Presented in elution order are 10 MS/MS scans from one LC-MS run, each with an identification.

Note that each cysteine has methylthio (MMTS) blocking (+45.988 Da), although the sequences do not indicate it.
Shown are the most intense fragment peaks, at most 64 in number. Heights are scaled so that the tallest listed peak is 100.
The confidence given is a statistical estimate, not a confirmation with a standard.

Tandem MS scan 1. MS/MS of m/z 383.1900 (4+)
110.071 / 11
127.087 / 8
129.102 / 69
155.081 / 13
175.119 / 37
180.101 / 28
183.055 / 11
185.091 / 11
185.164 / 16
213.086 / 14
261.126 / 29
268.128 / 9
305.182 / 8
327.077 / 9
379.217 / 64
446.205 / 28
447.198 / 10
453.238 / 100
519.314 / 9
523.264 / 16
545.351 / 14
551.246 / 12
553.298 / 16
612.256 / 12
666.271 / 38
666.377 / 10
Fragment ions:
175.119: y1
545.351: y4
379.217: y6(2+)
261.126: b2
446.205: b4
Hits:
1) LM[Oxidation]ANPDDPDNKKR (prob. 0.90)
Theoretical neutral mass: 1528.7304 Da | Precursor mass error: +0.3 ppm | Intensity explained: 29% | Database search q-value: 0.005 | Measured neutral mass: 1528.731 Da | Residues whose order the peaks leave open: L1-M2, A3-N4, P5-D7, P8-D9, N10-K12

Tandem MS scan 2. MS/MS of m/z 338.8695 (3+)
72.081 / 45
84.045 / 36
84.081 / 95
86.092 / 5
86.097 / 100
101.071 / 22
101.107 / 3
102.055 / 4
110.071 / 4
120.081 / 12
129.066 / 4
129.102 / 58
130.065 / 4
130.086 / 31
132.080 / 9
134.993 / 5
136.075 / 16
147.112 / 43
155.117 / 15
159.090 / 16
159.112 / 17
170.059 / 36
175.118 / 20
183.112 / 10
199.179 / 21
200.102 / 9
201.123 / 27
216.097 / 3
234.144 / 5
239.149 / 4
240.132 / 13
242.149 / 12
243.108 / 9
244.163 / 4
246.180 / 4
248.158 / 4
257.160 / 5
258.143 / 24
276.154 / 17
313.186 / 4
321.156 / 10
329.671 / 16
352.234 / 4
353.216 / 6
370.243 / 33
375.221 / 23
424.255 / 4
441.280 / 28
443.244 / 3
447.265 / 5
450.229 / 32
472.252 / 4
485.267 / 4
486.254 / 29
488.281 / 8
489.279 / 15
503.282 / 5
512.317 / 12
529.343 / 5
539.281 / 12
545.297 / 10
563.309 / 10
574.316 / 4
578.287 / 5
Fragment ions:
147.112: y1
276.154: y2
375.221: y3
503.282: y4
574.316: y5
257.160: b2
370.243: b3
441.280: b4
512.317: b5
129.102: y1-18
130.086: y1-17
258.143: y2-18
485.267: y4-18
486.254: y4-17
239.149: b2-18
240.132: b2-17
120.081: b2-18(2+)
352.234: b3-18
353.216: b3-17
424.255: b4-17
101.107: a1
200.102: int(AQ)
242.149: int(QL)
313.186: int(QLA)
72.081: imm(V)
84.045: imm(E-18)
84.081: imm(K-17)
86.097: imm(L/I)
101.071: imm(Q)
102.055: imm(E)
Hits:
1) KQLAAQVEK (prob. 0.99)
Theoretical neutral mass: 1013.5869 Da | Precursor mass error: -0.3 ppm | Intensity explained: 65% | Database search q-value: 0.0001 | Measured neutral mass: 1013.587 Da | Residues whose order the peaks leave open: K1-Q2

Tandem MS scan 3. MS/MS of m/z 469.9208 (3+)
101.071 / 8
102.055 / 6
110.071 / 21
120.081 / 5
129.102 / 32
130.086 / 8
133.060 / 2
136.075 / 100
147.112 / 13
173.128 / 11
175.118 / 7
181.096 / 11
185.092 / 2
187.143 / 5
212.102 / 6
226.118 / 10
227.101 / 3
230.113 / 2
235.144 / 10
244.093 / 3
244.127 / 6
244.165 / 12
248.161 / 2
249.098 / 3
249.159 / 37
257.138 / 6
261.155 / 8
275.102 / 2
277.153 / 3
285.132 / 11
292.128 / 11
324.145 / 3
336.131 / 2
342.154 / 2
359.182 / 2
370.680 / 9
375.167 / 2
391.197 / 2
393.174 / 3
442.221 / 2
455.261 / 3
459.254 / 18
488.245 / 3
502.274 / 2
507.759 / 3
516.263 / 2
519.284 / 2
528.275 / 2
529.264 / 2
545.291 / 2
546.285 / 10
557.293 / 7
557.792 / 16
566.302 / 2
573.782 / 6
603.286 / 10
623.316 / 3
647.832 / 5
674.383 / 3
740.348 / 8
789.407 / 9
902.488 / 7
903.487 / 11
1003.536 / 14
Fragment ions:
147.112: y1
261.155: y2
459.254: y4
546.285: y5
674.383: y6
789.407: y7
902.488: y8
1003.536: y9
502.274: y9(2+)
566.302: y10(2+)
647.832: y11(2+)
277.153: b2
129.102: y1-18
130.086: y1-17
244.127: y2-17
528.275: y5-18
529.264: y5-17
557.293: y10-18(2+)
557.792: y10-17(2+)
488.245: b4-18
249.159: a2
185.092: int(SP)
212.102: int(QT-18)
230.113: int(QT)
292.128: int(YQ)
375.167: int(YQT-18)
393.174: int(YQT)
101.071: imm(Q)
136.075: imm(Y)
Hits:
1) LYQTLDKSPTNK (prob. 0.99)
Theoretical neutral mass: 1406.7405 Da | Precursor mass error: +0.0 ppm | Intensity explained: 63% | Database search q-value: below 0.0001 | Measured neutral mass: 1406.741 Da | Residues whose order the peaks leave open: P9-T10

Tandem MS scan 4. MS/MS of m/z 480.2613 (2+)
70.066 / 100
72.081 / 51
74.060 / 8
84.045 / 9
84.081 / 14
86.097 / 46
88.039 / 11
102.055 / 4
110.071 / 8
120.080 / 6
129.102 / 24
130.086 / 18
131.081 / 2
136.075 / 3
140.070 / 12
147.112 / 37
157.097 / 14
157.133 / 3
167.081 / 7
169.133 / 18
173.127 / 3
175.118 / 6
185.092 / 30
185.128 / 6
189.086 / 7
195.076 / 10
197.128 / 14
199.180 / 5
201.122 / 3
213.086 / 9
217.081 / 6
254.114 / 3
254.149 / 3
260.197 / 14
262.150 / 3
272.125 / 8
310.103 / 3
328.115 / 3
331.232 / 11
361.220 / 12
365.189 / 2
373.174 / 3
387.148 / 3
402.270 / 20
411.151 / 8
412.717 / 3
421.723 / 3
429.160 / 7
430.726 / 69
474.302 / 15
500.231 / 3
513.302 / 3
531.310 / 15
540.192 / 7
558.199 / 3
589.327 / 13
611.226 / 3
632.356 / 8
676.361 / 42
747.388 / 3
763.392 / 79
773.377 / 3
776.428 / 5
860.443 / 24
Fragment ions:
175.118: y1
262.150: y2
361.220: y3
474.302: y4
589.327: y5
676.361: y6
763.392: y7
860.443: y8
430.726: y8(2+)
197.128: b2
421.723: y8-18(2+)
169.133: a2
157.097: int(PS-28)
167.081: int(PS-18)
185.092: int(PS)
254.114: int(PSS-18)
272.125: int(PSS)
387.148: int(PSSD)
500.231: int(PSSDI)
70.066: imm(P)
72.081: imm(V)
86.097: imm(L/I)
88.039: imm(D)
Hits:
1) VPSSDIVSR (prob. 0.99)
Theoretical neutral mass: 958.5084 Da | Precursor mass error: -0.3 ppm | Intensity explained: 64% | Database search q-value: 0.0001 | Measured neutral mass: 958.508 Da | Residues whose order the peaks leave open: none

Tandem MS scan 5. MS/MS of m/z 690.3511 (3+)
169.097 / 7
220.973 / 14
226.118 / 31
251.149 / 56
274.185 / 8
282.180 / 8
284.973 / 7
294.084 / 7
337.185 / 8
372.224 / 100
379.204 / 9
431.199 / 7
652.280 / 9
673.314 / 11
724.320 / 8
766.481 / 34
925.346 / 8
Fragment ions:
372.224: y3
766.481: y7
251.149: b2
379.204: b3
724.320: b6
431.199: b7(2+)
652.280: b11(2+)
169.097: int(PA)
226.118: int(QP)
282.180: int(PAI)
Hits:
1) LHQESEHANEQPAIIPQK (prob. 0.90)
Theoretical neutral mass: 2068.0338 Da | Precursor mass error: -1.1 ppm | Intensity explained: 81% | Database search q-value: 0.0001 | Measured neutral mass: 2068.031 Da | Residues whose order the peaks leave open: L1-H2, E4-E6, A8-Q11, P12-I15, P16-K18

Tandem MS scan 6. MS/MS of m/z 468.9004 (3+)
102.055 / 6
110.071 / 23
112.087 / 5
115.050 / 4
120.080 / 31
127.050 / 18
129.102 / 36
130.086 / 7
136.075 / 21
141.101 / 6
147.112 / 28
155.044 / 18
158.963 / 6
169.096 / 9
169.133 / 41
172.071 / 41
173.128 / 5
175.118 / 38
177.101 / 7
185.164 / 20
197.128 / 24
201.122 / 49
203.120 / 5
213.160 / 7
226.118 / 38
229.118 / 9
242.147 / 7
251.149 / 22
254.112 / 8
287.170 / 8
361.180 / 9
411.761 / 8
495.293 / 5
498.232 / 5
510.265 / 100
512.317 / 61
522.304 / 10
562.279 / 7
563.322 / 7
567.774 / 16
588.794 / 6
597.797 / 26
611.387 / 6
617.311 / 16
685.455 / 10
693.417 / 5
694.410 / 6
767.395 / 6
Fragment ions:
175.118: y1
522.304: y4
510.265: y8(2+)
567.774: y9(2+)
617.311: y10(2+)
172.071: b2
155.044: b2-17
254.112: b3-17
498.232: int(DPER)
102.055: imm(E)
112.087: imm(R-17)
120.080: imm(F)
Hits:
1) GNVDPERDFTVR (prob. 0.90)
Theoretical neutral mass: 1403.6793 Da | Precursor mass error: +0.0 ppm | Intensity explained: 34% | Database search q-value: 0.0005 | Measured neutral mass: 1403.679 Da | Residues whose order the peaks leave open: G1-N2, P5-D8, F9-V11

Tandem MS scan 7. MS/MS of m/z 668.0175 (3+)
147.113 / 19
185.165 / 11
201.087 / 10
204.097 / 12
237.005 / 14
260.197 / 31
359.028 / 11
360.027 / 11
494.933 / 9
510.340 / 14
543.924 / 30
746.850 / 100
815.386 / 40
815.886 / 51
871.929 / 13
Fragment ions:
147.113: y1
260.197: y2
510.340: y4
746.850: b12(2+)
815.386: b13(2+)
871.929: b14(2+)
815.886: b13(2+) isotope
Hits:
1) RLEENRDSYTLDHIIK (prob. 0.90)
Theoretical neutral mass: 2001.0280 Da | Precursor mass error: +1.4 ppm | Intensity explained: 71% | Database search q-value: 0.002 | Measured neutral mass: 2001.031 Da | Residues whose order the peaks leave open: R1-D12

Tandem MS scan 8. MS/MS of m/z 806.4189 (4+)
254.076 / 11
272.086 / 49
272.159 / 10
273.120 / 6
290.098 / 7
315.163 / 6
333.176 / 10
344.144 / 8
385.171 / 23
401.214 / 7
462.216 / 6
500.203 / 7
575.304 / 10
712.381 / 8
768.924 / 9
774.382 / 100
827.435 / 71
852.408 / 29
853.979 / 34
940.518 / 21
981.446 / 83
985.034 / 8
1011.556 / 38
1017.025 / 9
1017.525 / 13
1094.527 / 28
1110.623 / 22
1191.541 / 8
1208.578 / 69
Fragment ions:
401.214: y3
827.435: y7
940.518: y8
1011.556: y9
1110.623: y10
712.381: y13(2+)
768.924: y14(2+)
853.979: y16(2+)
272.159: b3
344.144: int(LDD)
Hits:
1) SALDDLDKNDSTQIGIIANQVALPSKNPER (prob. 0.90)
Theoretical neutral mass: 3221.6528 Da | Precursor mass error: -2.0 ppm | Intensity explained: 32% | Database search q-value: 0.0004 | Measured neutral mass: 3221.646 Da | Residues whose order the peaks leave open: S1-L3, D4-I14, G15-I16, A18-Q20, P24-N27, P28-R30

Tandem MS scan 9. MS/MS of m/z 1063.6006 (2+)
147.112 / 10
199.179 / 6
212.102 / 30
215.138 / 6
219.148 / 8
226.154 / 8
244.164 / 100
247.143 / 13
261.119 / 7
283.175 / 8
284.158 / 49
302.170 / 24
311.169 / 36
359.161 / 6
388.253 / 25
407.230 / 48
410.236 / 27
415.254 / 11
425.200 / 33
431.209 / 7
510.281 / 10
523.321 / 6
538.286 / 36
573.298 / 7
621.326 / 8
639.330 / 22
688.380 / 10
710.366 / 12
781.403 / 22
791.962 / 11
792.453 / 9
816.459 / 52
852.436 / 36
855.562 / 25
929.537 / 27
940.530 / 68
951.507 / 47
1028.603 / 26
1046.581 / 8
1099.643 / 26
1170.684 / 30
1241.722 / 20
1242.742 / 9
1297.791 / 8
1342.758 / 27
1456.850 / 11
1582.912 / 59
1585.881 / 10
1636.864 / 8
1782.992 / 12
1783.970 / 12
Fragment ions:
147.112: y1
244.164: y2
407.230: y3
816.459: y7
929.537: y8
1028.603: y9
1099.643: y10
1170.684: y11
1241.722: y12
1342.758: y13
1782.992: y17
940.530: y18(2+)
247.143: b2
226.154: y2-18
219.148: a2
212.102: int(PN)
215.138: int(LT)
311.169: int(PNV)
410.236: int(PNVV)
425.200: int(PPTE)
538.286: int(PPTEL)
573.298: int(PNVVY)
639.330: int(PPTELT)
Hits:
1) VFPPTELTAAAVLPNVVYPK (prob. 0.99)
Theoretical neutral mass: 2125.1823 Da | Precursor mass error: +2.0 ppm | Intensity explained: 59% | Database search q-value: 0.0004 | Measured neutral mass: 2125.187 Da | Residues whose order the peaks leave open: V1-F2, P4-L7, P14-V17

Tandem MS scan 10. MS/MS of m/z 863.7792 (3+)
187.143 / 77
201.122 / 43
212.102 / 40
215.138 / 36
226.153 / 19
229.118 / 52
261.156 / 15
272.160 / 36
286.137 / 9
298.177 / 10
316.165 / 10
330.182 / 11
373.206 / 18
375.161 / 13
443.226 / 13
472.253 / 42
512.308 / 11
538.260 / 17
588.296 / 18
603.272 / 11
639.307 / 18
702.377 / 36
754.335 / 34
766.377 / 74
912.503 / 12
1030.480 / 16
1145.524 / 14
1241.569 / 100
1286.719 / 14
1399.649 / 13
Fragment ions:
261.156: y2
538.260: y4
639.307: y5
754.335: y6
1030.480: y8
1241.569: y10
1399.649: y12
215.138: b2
272.160: b3
187.143: a2
201.122: int(SL)
212.102: int(PN)
229.118: int(LD)
298.177: int(PSL)
512.308: int(PSLLT)
603.272: int(PNYLD)
Hits:
1) TLGFPSLLTLFSAPNYLDTYNNK (prob. 0.90)
Theoretical neutral mass: 2588.3163 Da | Precursor mass error: -0.2 ppm | Intensity explained: 64% | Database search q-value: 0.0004 | Measured neutral mass: 2588.316 Da | Residues whose order the peaks leave open: T1-L2, F4-F11, S12-A13, P14-N15, Y16-L17, Y20-N21, N22-K23

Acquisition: The sample analysed here came from Saccharomyces cerevisiae. The sample: material: whole cell lysate, affinity pulldown eluate; medium: YPD; time: mid-exponential phase. Proteins were proteolysed with trypsin. Which instrument? Q Exactive.